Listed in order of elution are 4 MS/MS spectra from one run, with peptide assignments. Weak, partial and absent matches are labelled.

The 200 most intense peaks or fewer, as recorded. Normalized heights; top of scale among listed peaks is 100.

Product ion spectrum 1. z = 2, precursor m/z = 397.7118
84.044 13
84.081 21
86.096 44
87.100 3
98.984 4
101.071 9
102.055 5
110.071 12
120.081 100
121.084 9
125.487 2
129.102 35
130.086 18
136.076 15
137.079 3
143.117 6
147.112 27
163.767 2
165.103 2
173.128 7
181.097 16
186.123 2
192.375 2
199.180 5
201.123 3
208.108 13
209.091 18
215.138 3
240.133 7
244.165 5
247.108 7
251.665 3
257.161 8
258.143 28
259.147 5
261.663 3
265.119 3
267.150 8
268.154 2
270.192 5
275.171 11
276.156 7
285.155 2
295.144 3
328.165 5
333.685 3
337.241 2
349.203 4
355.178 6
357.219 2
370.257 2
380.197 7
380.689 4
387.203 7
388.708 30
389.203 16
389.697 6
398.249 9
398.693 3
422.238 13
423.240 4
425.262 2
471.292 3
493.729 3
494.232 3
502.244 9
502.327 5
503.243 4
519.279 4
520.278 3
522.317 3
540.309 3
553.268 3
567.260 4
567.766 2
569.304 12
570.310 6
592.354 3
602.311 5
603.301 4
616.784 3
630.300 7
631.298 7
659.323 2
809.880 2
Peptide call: none found

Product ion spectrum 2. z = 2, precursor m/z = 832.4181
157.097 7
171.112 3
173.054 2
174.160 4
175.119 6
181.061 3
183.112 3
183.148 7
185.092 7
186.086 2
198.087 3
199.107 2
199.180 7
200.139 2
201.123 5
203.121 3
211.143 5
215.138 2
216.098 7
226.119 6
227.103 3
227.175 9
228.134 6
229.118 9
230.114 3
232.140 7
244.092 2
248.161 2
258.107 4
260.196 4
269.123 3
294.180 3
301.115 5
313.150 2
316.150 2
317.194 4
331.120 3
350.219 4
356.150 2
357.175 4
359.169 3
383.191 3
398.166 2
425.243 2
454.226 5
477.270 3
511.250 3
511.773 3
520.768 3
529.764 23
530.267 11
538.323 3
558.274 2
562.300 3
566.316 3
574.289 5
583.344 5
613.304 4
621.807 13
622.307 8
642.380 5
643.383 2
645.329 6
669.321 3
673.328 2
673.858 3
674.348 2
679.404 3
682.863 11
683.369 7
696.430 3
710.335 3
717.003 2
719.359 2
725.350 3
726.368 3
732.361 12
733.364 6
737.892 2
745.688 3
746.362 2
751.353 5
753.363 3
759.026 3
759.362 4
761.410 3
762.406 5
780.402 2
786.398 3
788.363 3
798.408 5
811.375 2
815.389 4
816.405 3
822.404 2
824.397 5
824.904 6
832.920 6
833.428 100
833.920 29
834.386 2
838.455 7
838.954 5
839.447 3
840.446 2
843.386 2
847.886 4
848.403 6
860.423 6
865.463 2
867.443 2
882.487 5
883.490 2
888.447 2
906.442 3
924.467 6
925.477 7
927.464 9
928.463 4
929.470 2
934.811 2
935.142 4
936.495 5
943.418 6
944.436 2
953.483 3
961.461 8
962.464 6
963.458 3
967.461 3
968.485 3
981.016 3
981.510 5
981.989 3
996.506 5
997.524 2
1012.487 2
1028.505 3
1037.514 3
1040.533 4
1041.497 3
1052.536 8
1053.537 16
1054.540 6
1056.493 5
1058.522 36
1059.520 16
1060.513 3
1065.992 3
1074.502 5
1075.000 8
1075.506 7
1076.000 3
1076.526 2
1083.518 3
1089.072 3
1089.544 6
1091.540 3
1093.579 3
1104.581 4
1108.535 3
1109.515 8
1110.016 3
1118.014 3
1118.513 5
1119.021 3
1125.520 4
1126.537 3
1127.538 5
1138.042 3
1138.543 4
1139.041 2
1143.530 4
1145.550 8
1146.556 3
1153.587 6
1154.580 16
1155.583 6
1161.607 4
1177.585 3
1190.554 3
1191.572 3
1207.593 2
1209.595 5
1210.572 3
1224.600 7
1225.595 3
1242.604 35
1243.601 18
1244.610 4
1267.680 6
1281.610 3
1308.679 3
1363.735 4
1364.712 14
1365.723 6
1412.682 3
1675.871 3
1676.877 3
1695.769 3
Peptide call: EQVPGYNITVTATDR (prob. 0.20) / NAPSTGGVKTPRC[+57.0215]YR (prob. 0.15) / other (prob. 0.65)
Another sequence also explains some of the peaks.
Interpreted peaks for the first candidate: 175.119 = y1, 1153.587 = y10, 258.107 = b2, 357.175 = b3, 454.226 = b4, 511.250 = b5, 788.363 = b7, 645.329 = y6-NH3, 746.362 = y7-NH3, 230.114 = a2

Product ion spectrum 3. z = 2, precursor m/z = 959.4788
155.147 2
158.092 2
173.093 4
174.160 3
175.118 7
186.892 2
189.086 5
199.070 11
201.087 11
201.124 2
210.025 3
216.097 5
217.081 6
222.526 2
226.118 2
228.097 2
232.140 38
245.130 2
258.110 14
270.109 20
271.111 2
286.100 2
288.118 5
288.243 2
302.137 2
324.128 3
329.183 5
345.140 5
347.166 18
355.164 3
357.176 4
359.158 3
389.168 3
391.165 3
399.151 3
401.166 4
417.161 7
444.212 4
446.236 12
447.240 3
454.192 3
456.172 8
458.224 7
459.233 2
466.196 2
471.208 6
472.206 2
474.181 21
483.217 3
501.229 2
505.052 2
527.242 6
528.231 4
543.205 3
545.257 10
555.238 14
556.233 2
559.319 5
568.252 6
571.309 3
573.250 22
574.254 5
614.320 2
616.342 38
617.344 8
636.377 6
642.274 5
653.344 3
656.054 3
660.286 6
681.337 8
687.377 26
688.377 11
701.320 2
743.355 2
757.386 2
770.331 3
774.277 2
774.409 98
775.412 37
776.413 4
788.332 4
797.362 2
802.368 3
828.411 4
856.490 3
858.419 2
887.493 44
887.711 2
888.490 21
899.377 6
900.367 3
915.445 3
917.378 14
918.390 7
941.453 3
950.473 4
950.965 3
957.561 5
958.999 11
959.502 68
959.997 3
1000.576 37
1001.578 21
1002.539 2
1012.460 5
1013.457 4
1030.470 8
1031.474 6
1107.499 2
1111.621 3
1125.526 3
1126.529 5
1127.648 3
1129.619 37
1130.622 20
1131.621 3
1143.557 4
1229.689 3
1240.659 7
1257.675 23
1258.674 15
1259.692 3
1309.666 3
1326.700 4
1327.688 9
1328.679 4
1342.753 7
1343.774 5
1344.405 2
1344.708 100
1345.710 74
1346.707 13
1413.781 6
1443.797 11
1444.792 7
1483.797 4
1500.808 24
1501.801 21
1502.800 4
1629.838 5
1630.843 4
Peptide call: not identified
A peptide near this m/z would explain some peaks: DTAEGVSQELISAGLVDGR, 2+, precursor 958.98. Ions: 175.118 = y1, 217.081 = b2, 232.140 = y2, 288.118 = b3, 347.166 = y3, 417.161 = b4, 446.236 = y4, 474.181 = b5, 559.319 = y5, 573.250 = b6, 616.342 = y6, 660.286 = b7, 687.377 = y7, 774.409 = y8, 887.493 = y9, 1000.576 = y10, 1030.470 = b10, 1129.619 = y11, 1143.557 = b11, 1257.675 = y12, 1344.708 = y13, 1500.808 = y15, 1629.838 = y16

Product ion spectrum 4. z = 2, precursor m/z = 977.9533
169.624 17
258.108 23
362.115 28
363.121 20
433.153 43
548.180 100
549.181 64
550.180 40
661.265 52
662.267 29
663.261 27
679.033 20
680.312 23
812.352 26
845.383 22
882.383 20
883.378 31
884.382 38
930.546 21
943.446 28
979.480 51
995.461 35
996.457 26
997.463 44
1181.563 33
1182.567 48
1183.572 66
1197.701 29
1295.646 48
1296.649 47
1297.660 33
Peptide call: EQTFPQNIKTESGVM[+15.9949]ET (prob. 0.55) / other (prob. 0.45)
Interpreted peaks: 997.463 = y9, 258.108 = b2, 845.383 = b7

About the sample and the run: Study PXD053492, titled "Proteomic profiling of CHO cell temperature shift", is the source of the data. The sample was prepared from Cricetulus griseus. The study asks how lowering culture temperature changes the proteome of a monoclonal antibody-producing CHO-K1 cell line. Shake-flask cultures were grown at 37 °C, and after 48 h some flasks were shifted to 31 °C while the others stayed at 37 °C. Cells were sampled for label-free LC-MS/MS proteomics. Recorded for this sample: strain: CHO-K1 (monoclonal antibody producing); material: cells; medium: SFM-II; treatment: 37 °C (no shift). Digestion of the proteins employed trypsin. Instrument and fragmentation method: Orbitrap Eclipse, HCD.